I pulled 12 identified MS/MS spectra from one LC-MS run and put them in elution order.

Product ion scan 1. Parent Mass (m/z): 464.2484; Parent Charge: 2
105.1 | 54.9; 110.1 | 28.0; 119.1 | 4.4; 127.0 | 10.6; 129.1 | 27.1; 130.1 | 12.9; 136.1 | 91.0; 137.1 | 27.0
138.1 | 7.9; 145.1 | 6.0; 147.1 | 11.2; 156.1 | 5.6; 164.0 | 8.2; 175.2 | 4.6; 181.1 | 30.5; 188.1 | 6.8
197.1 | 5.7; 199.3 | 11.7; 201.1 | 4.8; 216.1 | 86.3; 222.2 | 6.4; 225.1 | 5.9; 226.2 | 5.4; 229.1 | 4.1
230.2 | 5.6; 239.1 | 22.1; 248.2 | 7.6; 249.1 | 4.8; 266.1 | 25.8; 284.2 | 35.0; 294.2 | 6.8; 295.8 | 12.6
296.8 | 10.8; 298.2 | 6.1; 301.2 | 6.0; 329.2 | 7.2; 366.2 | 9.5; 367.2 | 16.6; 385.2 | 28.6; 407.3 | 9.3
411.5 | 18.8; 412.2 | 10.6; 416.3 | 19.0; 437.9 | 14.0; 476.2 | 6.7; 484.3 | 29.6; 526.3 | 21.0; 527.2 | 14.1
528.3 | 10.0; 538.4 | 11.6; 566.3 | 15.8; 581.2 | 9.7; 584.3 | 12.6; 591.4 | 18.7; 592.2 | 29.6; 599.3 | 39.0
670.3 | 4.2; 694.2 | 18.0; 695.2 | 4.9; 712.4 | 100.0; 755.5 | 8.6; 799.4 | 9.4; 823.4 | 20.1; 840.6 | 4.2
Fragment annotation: y1+ = 147.1, y2+ = 284.2, y3+ = 385.2, y4+ = 484.3, y5+ = 599.3, y6+ = 712.4, y7+ = 840.6, b2+ = 216.1, b3+ = 329.2, y1-H2O+ = 129.1, y2-H2O+ = 266.1, y3-H2O+ = 367.2, b5-NH3+ = 526.3, a2+ = 188.1, a3+ = 301.2, imm. H = 110.1
Peptide: SQLDVTHK (99%)
Modifications: none
Order not shown by the fragments: none

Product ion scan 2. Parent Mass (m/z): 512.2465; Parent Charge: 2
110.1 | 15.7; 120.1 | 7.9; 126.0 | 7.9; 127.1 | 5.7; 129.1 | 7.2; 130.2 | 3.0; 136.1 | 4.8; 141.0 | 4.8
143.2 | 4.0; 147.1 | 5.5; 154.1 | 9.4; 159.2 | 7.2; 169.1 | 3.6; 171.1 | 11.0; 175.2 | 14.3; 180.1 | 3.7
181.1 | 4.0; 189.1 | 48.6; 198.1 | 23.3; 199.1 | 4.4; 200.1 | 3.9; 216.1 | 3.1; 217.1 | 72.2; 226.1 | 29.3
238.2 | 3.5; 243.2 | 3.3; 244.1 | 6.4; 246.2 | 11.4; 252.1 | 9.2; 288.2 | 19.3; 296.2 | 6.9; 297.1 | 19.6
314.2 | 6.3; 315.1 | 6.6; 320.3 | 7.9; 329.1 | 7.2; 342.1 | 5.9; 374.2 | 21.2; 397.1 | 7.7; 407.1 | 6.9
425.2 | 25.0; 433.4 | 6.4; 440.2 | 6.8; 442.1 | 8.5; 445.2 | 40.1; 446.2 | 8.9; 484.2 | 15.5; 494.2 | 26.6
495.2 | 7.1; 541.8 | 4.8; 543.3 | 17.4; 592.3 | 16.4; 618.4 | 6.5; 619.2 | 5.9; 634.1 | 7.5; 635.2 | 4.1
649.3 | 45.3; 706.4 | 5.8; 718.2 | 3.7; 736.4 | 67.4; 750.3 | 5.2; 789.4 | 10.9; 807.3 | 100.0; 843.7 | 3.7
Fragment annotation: y1+ = 175.2, y2+ = 246.2, y4+ = 374.2, y5+ = 445.2, y6+ = 592.3, y6++ = 297.1, y7+ = 649.3, y8+ = 736.4, y9+ = 807.3, b2+ = 217.1, b3+ = 288.2, y9-H2O+ = 789.4, a2+ = 189.1, a9+ = 750.3, imm. F = 120.1, y5+ iso1 = 446.2
Peptide: SEASGFAGAAR (99%)
Modifications: none
Order not shown by the fragments: S1-E2, G8-A9

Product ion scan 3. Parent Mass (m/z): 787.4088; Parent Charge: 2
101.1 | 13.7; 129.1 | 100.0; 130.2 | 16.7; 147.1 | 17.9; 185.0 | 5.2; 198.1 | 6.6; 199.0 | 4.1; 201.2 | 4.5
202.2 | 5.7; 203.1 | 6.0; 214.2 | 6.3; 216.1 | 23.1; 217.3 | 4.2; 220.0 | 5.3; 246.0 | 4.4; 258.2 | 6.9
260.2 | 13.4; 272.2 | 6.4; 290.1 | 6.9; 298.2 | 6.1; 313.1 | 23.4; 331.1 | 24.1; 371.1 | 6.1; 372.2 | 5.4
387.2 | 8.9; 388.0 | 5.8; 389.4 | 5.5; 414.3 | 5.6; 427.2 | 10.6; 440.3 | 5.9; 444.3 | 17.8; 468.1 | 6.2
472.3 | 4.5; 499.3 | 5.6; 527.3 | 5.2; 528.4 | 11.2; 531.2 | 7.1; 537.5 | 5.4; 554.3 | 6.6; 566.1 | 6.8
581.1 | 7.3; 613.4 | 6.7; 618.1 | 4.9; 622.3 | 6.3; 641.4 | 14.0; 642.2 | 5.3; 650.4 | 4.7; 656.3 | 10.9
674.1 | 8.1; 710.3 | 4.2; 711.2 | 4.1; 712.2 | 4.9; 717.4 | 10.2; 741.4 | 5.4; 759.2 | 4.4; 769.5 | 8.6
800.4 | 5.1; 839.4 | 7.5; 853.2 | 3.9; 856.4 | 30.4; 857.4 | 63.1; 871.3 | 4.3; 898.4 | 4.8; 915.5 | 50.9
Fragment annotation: y1+ = 147.1, y2+ = 260.2, y6+ = 717.4, y8+ = 915.5, b2+ = 203.1, b3+ = 331.1, b4+ = 444.3, b5+ = 531.2, b8+ = 857.4, y1-H2O+ = 129.1, y7-H2O+ = 800.4, b2-H2O+ = 185.0, b3-H2O+ = 313.1, b4-NH3+ = 427.2, b6-H2O+ = 641.4, b8-H2O+ = 839.4
Peptide: DSQISKPTVENDLK (99%)
Modifications: none
Order not shown by the fragments: D1-S2, P7-T8, V9-D12

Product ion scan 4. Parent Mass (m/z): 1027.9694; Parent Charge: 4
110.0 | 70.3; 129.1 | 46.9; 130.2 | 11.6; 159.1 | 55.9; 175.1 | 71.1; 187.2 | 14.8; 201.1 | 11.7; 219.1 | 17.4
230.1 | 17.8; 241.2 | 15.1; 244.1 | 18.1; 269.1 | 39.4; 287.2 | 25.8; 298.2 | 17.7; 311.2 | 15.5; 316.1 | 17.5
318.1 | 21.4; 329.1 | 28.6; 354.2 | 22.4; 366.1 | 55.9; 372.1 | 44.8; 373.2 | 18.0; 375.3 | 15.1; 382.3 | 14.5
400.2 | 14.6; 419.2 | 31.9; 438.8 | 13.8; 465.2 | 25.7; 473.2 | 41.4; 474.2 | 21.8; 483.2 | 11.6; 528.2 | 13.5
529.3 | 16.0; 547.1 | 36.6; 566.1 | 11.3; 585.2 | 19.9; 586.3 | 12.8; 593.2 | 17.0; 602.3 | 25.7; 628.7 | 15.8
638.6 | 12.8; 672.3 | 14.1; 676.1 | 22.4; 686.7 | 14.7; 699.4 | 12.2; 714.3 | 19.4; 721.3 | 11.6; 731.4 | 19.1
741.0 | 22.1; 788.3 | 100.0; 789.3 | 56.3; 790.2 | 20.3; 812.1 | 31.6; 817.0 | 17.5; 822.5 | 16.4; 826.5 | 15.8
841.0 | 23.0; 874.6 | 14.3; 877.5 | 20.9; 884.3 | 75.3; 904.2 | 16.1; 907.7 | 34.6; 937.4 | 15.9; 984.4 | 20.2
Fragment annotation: y1+ = 175.1, y4+ = 473.2, y5+ = 602.3, y6+ = 731.4, y6++ = 366.1, y7+ = 788.3, b2+ = 129.1, b3+ = 230.1, b4+ = 287.2, b5+ = 400.2, b6+ = 528.2, b8+ = 714.3, b27+++ = 907.7, b4-H2O+ = 269.1, b7+ or y5-NH3+ = 585.2, imm. H = 110.0, imm. W = 159.1, y7+ iso1 = 789.3
Peptide: AGTGLKGEEVEGAGWMPGREPTTHAEAQGDEGDGEEGLQR (90%)
Modifications: none
Order not shown by the fragments: A1-G2, G7-E8, E9-A27, Q28-D33, G37-Q39

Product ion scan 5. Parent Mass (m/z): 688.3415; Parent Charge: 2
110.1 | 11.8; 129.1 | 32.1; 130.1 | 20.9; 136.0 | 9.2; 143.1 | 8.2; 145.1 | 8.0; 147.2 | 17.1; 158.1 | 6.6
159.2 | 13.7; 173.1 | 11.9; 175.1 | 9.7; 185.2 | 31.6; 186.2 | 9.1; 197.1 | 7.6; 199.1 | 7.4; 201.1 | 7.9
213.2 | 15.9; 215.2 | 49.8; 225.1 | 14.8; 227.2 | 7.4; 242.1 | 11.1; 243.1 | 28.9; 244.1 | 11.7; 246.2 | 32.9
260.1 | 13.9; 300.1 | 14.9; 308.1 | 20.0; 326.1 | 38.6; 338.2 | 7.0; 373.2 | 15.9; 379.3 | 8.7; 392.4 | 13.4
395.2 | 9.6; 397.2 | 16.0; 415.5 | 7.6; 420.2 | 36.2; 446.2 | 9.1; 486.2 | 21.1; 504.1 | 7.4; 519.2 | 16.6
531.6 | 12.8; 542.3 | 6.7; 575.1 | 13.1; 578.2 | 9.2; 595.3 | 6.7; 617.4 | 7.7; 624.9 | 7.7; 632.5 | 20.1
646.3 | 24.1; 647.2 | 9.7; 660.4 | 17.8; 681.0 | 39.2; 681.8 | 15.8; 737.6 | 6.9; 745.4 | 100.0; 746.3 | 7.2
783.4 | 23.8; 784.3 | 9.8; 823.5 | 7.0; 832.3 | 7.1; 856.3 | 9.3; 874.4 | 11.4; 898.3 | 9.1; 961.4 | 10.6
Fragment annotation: y1+ = 147.2, y2+ = 260.1, y3+ = 420.2, y4+ = 519.2, y6+ = 745.4, y6++ = 373.2, y7+ = 874.4, y8+ = 961.4, b2+ = 243.1, y1-H2O+ = 129.1, y2-H2O+ = 242.1, b2-H2O+ = 225.1, b3-H2O+ = 326.1, b4-H2O+ = 397.2, a2+ = 215.2, y6+ iso1 = 746.3
Peptide: ELTASEPEVC(+57.02)IK (99%)
Modifications: carbamidomethylation on C10
Order not shown by the fragments: E1-L2, T3-A4, P7-E8

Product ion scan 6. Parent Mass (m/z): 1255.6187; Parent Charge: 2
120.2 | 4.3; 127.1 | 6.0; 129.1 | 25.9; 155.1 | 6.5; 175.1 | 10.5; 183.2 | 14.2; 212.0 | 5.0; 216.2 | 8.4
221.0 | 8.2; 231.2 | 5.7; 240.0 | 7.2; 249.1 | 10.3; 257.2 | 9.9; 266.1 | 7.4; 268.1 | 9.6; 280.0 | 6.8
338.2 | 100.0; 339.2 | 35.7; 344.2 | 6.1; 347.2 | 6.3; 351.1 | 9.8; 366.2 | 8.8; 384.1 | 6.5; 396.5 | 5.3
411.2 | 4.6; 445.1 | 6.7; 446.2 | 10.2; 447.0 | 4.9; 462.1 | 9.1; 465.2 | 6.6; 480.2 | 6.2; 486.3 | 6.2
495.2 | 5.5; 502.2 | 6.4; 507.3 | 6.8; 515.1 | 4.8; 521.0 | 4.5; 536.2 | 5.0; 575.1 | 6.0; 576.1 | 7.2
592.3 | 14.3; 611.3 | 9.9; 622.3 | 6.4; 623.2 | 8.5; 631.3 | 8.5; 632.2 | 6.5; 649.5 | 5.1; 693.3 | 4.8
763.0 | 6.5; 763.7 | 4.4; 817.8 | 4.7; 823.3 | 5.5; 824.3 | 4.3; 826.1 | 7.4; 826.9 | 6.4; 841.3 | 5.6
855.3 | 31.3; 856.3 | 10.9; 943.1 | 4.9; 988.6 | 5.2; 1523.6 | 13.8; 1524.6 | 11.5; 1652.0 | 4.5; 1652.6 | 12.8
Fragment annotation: y1+ = 175.1, y2+ = 338.2, y5+ = 611.3, y7+ = 855.3, y14+ = 1523.6, y15+ = 1652.0, b2+ = 249.1, b5+ = 592.3, y4-H2O+ = 536.2, b2-H2O+ = 231.2, b4-H2O+ = 446.2, b5-NH3+ = 575.1, b6-H2O+ = 631.3, b8-H2O+ = 841.3, a2+ = 221.0, y7+ iso1 = 856.3, y14+ iso1 = 1524.6
Peptide: FTSQQGPIKPVSPNSSPFGTDYR (90%)
Modifications: none
Order not shown by the fragments: F1-T2, S3-Q5, G6-I8, P10-S16, P17-F18, G19-D21

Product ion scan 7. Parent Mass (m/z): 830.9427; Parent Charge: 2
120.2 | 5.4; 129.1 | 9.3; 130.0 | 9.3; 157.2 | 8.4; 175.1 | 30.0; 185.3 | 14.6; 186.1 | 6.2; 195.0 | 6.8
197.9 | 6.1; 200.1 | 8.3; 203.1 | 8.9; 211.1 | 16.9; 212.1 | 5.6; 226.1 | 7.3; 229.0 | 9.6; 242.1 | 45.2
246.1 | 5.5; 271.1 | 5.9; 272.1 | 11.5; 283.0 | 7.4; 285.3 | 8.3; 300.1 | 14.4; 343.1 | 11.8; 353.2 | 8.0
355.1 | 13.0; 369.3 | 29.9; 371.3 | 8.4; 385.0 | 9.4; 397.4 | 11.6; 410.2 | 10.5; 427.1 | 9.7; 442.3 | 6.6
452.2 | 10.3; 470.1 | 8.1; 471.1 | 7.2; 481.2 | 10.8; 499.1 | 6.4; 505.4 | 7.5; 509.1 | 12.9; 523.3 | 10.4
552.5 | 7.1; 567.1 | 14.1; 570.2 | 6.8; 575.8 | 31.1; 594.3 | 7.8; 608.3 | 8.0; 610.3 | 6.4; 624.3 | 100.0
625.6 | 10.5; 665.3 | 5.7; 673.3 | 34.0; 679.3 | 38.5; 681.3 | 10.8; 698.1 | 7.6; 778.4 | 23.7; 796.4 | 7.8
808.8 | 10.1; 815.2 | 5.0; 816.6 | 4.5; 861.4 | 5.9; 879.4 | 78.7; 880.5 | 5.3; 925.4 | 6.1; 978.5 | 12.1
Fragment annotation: y1+ = 175.1, y2+ = 246.1, y5+ = 608.3, y6+ = 679.3, y7+ = 778.4, y8+ = 879.4, y9+ = 978.5, b3+ = 242.1, b6+ = 427.1, y2-NH3+ = 229.0, y3-NH3+ = 343.1, y8-H2O+ = 861.4, b8-H2O+ = 523.3, b9-H2O+ = 594.3, b10-H2O+ = 665.3, a2+ = 157.2, imm. F = 120.2, y8+ iso1 = 880.5
Peptide: LAGAGGGGAAVTVAFTNAR (99%)
Modifications: none
Order not shown by the fragments: L1-G3, A4-G6, G7-A10, F15-N17

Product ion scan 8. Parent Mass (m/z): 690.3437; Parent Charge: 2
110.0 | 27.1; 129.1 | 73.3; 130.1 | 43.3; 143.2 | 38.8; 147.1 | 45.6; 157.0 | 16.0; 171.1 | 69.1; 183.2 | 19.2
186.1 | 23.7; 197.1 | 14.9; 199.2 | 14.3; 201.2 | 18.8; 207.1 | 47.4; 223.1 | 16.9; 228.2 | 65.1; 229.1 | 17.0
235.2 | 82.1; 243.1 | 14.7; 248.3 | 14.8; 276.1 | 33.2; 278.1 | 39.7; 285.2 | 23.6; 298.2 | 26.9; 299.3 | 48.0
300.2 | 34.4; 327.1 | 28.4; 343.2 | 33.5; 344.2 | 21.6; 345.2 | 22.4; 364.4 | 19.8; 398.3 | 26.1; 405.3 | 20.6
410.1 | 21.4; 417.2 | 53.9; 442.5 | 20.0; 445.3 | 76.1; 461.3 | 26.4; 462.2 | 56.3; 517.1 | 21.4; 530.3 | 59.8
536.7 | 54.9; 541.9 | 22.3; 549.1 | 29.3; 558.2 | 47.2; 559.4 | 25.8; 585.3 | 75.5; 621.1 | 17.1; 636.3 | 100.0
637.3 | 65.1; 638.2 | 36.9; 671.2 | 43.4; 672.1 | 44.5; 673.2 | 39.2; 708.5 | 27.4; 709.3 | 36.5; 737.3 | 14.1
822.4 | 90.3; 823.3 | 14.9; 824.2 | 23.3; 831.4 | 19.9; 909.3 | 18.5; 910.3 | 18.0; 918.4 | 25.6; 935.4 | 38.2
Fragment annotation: y1+ = 147.1, y2+ = 278.1, y4+ = 462.2, y6+ = 709.3, y7+ = 822.4, y8+ = 935.4, y9++ = 536.7, y10++ = 585.3, b4+ = 445.3, b5+ = 558.2, b6+ = 671.2, b7+ = 831.4, b8+ = 918.4, y1-H2O+ = 129.1, a2+ = 183.2, a4+ = 417.2, a5+ = 530.3, imm. H = 110.0, y7+ iso1 = 823.3
Peptide: (-17.03)-QVPHILC(+57.02)SPSMK (99%)
Modifications: cyclisation to pyroglutamate on the N-terminus and carbamidomethylation on C7
Order not shown by the fragments: Q1-V2, P9-S10

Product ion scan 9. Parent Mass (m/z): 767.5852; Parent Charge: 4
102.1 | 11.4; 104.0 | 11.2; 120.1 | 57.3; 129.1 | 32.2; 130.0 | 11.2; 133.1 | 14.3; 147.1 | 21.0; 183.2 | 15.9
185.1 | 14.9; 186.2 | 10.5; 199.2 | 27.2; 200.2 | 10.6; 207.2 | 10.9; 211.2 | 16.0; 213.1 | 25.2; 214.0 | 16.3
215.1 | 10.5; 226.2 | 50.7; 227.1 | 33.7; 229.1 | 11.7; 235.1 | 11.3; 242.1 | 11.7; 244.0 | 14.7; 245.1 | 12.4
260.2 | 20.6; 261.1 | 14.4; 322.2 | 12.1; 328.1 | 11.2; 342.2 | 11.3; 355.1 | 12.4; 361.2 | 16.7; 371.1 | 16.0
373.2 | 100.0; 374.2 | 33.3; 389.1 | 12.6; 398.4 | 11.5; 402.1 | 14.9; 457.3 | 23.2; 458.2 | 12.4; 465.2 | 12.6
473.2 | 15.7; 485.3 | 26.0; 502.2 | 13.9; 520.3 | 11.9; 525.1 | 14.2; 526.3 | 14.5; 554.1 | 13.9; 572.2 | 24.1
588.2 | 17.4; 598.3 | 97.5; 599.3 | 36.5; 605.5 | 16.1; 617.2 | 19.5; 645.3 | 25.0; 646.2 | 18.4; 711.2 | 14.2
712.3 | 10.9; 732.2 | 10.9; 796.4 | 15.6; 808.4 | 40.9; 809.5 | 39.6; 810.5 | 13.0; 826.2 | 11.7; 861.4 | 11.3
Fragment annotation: y1+ = 147.1, y3+ = 373.2, y5+ = 598.3, y7+ = 808.4, y14++ = 796.4, b2+ = 244.0, b5+ = 485.3, b6+ = 645.3, y1-H2O+ = 129.1, b2-H2O+ = 226.2, a5+ = 457.3, b4-NH3+ or y3-H2O+ = 355.1, imm. M = 104.0, imm. F = 120.1, y3+ iso1 = 374.2, y5+ iso1 = 599.3
Peptide: DKAGLC(+57.02)PDEDDMEGDSFFDDPIPKPEK (90%)
Modifications: carbamidomethylation on C6
Order not shown by the fragments: D1-K2, A3-L5, P7-E13, G14-D20, P21-I22, P23-K24, P25-E26

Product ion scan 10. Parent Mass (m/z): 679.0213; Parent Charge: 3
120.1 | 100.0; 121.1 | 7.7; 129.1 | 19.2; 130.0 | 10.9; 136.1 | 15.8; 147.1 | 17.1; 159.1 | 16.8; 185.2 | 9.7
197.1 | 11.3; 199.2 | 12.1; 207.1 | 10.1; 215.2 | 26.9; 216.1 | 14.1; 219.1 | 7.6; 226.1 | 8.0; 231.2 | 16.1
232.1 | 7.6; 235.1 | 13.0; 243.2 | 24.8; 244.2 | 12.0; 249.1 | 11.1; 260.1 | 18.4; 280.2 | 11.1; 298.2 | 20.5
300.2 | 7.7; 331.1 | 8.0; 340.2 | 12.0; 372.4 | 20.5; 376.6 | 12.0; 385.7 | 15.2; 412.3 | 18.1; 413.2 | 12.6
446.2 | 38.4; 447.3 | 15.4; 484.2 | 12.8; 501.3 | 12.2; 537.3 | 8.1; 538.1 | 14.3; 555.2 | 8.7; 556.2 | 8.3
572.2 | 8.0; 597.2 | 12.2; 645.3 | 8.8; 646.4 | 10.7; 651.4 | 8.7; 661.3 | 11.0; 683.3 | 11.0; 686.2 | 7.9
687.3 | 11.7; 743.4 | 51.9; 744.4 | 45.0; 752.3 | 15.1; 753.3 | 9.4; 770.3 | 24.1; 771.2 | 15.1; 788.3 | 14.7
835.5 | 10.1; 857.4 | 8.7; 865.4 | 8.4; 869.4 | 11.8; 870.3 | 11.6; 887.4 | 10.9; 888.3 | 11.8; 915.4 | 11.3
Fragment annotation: y1+ = 147.1, y2+ = 260.1, y3+ = 446.2, y4++ = 280.2, y5+ = 646.4, y6+ = 743.4, y6++ = 372.4, y7+ = 857.4, y9++ = 501.3, b7+ = 788.3, b8+ = 887.4, y1-H2O+ = 129.1, b5-H2O+ = 555.2, b6-H2O+ = 683.3, b7-H2O+ = 770.3, b8-H2O+ = 869.4, b13-H2O++ = 686.2, imm. F = 120.1, imm. W = 159.1, y3+ iso1 = 447.3, b7-H2O+ iso1 = 771.2
Peptide: ELDKSQSVFSGNPSIWLK (99%)
Modifications: none
Order not shown by the fragments: E1-S7, S10-G11

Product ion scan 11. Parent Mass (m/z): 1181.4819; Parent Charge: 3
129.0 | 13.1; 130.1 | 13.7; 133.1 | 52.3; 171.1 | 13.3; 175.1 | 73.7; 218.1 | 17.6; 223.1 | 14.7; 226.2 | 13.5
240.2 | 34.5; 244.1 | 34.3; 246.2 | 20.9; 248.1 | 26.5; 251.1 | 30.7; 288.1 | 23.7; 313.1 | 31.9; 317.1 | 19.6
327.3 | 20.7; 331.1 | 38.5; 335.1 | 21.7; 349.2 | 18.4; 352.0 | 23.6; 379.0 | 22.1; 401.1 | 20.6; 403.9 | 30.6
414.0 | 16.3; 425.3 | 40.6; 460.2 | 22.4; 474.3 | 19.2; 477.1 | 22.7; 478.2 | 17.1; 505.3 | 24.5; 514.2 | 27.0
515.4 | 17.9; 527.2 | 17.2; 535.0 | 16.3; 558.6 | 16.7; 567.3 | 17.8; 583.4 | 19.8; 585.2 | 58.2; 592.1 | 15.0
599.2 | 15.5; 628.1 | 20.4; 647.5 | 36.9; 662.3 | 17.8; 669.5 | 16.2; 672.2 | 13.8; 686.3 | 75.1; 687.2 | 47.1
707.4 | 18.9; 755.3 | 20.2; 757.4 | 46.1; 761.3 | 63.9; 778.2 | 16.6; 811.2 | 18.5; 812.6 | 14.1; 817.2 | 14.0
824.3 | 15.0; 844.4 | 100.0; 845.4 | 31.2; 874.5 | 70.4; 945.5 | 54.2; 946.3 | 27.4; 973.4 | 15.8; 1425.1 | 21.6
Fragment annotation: y1+ = 175.1, y2+ = 288.1, y3+ = 425.3, y4+ = 585.2, y5+ = 686.3, y6+ = 757.4, y7+ = 844.4, y8+ = 945.5, b9++ = 474.3, y4-H2O+ = 567.3, b3-H2O+ = 244.1, b15++ or y13++ = 811.2, y7+ iso1 = 845.4, y8+ iso1 = 946.3
Peptide: SSSC(+57.02)TSYSSC(+57.02)LGC(+57.02)LADQGC(+57.02)GWC(+57.02)LTSATC(+57.02)HLR (90%)
Modifications: carbamidomethylation on C4, carbamidomethylation on C10, carbamidomethylation on C13, carbamidomethylation on C19, carbamidomethylation on C22 and carbamidomethylation on C28
Order not shown by the fragments: S1-S9, C10-L23

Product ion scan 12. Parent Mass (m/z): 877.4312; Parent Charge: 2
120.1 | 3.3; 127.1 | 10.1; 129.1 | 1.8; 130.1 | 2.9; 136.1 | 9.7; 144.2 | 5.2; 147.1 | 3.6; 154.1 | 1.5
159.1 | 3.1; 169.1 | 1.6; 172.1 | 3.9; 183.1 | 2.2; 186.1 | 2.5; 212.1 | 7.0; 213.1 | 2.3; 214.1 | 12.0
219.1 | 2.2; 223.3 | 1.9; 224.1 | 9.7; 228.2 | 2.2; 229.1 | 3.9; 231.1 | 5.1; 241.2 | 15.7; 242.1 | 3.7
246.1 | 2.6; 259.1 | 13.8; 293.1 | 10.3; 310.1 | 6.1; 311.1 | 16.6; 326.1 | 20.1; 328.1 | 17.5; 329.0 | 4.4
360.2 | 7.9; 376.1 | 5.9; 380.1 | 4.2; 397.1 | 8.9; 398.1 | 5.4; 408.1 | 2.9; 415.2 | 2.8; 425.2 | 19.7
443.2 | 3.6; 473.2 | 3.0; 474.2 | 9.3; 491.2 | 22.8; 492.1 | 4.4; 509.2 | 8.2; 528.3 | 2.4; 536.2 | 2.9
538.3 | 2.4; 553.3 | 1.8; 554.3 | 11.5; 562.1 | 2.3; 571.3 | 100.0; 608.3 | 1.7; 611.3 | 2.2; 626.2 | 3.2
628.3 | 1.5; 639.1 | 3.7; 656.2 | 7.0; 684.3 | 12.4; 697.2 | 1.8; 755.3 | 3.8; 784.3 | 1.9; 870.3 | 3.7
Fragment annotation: y1+ = 147.1, y4+ = 509.2, y5+ = 656.2, b2+ = 246.1, y1-H2O+ = 129.1, y1-NH3+ = 130.1, b2-H2O+ = 228.2, b2-NH3+ = 229.1, b3-NH3+ = 328.1, imm. F = 120.1, imm. W = 159.1
Peptide: NMVHWSPFVM(+15.99)SFKK (85%)
Modifications: oxidation on M10
Order not shown by the fragments: N1-M2, V3-V9, S11-K13

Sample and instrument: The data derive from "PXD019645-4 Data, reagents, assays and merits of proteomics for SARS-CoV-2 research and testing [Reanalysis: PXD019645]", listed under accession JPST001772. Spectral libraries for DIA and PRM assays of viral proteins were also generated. Protease: trypsin. Recorded on Orbitrap Fusion Lumos. The fragment scans are low resolution (about ±0.5 m/z).